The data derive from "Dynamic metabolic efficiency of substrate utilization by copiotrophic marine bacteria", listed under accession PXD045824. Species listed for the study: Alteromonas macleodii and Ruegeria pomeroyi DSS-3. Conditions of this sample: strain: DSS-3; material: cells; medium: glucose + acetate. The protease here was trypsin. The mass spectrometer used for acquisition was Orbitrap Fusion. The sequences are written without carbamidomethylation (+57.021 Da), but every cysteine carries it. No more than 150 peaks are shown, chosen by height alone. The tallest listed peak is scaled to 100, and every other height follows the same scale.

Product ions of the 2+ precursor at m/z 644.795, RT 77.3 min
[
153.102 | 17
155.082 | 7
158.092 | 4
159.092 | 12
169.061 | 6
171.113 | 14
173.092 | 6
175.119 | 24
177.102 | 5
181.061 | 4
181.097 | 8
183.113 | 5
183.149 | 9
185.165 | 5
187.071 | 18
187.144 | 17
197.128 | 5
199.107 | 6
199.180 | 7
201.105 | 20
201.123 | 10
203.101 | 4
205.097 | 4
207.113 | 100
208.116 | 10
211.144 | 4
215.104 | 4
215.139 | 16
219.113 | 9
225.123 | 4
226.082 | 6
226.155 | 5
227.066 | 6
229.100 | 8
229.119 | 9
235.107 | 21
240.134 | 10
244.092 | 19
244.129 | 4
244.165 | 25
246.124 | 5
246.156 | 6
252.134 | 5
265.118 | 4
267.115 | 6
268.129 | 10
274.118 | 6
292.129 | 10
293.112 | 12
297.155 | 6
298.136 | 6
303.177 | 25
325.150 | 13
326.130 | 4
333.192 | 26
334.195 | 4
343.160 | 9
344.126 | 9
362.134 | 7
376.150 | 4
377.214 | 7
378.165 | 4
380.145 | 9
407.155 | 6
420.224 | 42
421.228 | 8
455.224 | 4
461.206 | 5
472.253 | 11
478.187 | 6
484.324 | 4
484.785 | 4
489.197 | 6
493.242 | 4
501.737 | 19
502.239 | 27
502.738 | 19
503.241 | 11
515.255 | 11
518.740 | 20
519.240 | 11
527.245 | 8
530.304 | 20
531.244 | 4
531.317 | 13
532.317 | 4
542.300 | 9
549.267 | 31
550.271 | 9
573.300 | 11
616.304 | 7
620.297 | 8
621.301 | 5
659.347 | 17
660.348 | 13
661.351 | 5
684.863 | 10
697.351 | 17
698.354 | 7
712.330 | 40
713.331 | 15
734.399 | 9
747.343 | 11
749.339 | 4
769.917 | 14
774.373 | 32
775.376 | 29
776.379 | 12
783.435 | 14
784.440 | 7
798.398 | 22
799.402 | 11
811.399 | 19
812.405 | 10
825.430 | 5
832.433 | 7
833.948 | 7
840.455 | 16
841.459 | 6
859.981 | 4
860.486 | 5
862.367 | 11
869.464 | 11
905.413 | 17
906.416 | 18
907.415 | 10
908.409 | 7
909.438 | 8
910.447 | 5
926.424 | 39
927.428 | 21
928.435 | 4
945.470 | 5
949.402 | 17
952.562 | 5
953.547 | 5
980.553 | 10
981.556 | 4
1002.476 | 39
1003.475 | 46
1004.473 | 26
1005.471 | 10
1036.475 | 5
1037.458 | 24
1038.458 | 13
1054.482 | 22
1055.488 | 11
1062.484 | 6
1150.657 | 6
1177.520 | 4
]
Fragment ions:
159.09 → imm(W)
207.11 → a2
208.12 → a2 M+1
235.11 → b2
333.19 → y2
334.20 → y2 M+1
343.16 → internal QDV
362.13 → internal YES-H2O
378.17 → internal DVY
380.15 → internal YES
407.16 → internal YQD
420.22 → y3
421.23 → y3 M+1
478.19 → b4
518.74 → y8-H2O²⁺
519.24 → y8-H2O²⁺ M+1
549.27 → y4
550.27 → y4 M+1
712.33 → y5
713.33 → y5 M+1
811.40 → y6
812.41 → y6 M+1
926.42 → y7
927.43 → y7 M+1
928.44 → y7 M+2
1036.48 → y8-H2O
1037.46 → y8-NH3
1038.46 → y8-NH3 M+1
1054.48 → y8
1055.49 → y8 M+1
Likeliest peptide: AYQDVYESWK (0.99)
Modifications: none
Formula: C60H81N13O19
Calculated monoisotopic mass: 1287.5772 Da
Share of listed intensity explained: 31%
Bonds covered: 7 of 9
From protein: Propionate--CoA ligase (prpE, Q5LPB4)
Organism: Ruegeria pomeroyi
Residues whose order the peaks leave open: A1-Y2, W9-K10